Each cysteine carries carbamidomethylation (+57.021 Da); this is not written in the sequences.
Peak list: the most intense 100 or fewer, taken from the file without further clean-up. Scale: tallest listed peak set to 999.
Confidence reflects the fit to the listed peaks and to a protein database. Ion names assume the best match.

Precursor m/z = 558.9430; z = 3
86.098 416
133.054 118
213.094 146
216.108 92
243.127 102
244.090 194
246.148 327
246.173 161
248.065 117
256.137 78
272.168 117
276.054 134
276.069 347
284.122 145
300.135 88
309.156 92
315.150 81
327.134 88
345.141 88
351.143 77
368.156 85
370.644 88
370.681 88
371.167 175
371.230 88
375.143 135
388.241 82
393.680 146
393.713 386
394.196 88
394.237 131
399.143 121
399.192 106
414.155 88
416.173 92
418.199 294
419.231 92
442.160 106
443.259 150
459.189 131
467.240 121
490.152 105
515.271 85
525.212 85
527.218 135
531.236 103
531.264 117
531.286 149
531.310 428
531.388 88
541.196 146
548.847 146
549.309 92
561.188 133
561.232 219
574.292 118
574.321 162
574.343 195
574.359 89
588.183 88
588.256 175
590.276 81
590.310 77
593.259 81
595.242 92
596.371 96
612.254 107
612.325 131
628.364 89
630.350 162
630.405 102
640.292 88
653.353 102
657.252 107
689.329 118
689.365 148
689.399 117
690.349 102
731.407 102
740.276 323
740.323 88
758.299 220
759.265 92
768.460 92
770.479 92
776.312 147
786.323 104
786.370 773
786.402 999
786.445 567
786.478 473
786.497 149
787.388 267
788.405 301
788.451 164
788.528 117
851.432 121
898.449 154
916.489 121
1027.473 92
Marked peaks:
| m/z | ion |
|---|---|
| 86.098 | Imm-L/I |
| 246.148 | y2 |
| 248.065 | a2 |
| 276.069 | b2 |
| 375.143 | b3 |
| 418.199 | y4 |
| 467.240 | y14^3 |
| 490.152 | b4 |
| 531.286 | y5 |
| 561.188 | b5 |
| 612.325 | y6-H2O |
| 630.350 | y6 |
| 731.407 | y7 |
| 759.265 | b7 |
| 788.405 | y8 |
| 898.449 | y9-H2O |
| 916.489 | y9 |
Peptide call: DCVDAPTQGTVLGDAR - almost certain, 99%
PTMs: only the fixed ones; Molecular formula: C67H111N21O27S; Calculated monoisotopic mass: 1673.7679 Da; Mass error: +23.4 ppm; Explained intensity: 20%; Cleavages seen: 11 of 15; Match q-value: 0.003; Neutral mass: 1673.807 Da; Order taken from the database: D1-C2, P6-T7, G13-D14, A15-R16

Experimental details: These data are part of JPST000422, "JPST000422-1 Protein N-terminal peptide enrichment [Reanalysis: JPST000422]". The sample: run type: fraction series; organism: Homo sapiens; strain: HEK293T; material: cells; extract: TrypN digest, SCX salt gradient fractionation; fraction: SCX fraction 16. Peptides were generated by digestion with trypsin. These spectra were measured on Orbitrap Fusion Lumos.